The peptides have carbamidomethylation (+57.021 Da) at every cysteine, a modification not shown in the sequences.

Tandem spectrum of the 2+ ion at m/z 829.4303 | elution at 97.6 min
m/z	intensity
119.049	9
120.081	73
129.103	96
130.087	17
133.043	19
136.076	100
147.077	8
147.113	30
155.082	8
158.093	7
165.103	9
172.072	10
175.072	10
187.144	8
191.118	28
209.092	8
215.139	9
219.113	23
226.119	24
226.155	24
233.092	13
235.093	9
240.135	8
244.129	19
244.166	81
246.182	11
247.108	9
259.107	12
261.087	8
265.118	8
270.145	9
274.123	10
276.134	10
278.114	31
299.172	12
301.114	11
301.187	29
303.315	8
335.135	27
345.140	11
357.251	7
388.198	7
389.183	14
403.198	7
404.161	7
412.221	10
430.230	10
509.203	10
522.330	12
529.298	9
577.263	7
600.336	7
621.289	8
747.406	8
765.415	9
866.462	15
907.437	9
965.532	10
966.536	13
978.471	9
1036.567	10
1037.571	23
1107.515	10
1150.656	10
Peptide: SSGNYLAVTGADYIVK
Confidence: 0.99
Modifications: none | Molecular formula: C74H116N18O25 | Monoisotopic mass: 1656.8359 Da | Precursor error: +6.1 ppm | Bond coverage: 9 of 15 | Protein match: WD repeat-containing protein 19 (Wdr19, Q3UGF1) | Residues the ladder does not order: G3-Y5, G10-D12, Y13-I14
Interpreted peaks: Y immonium at 136.076; y(1)-H2O at 129.103; y(1) at 147.113; internal-GNY at 335.135; y(1)-NH3 at 130.087; y(8) at 866.462; y(4) at 522.330; y(2) at 246.182; internal-TGAD at 345.140; b(2) at 175.072; y(10) at 1036.567; y(9) at 965.532; b(5) at 509.203; y(7) at 765.415; y(7)-H2O at 747.406; a(2) at 147.077

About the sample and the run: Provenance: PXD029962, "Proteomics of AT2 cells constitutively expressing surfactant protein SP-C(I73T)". Sample from Mus musculus. AT2 cells isolated, proteins extracted by MPLEx, reduced, alkylated, trypsin digested, C18 desalted; nanoLC (70 cm C18) on Q Exactive HF-X, data-dependent HCD, label-free. Experimental condition: strain: C57BL/6J; material: isolated lung alveolar type 2 cells; genotype: Sftpc I73T knock-in (I73T/CreERT). Peptides were produced with trypsin as the protease. Peptides were fragmented with HCD.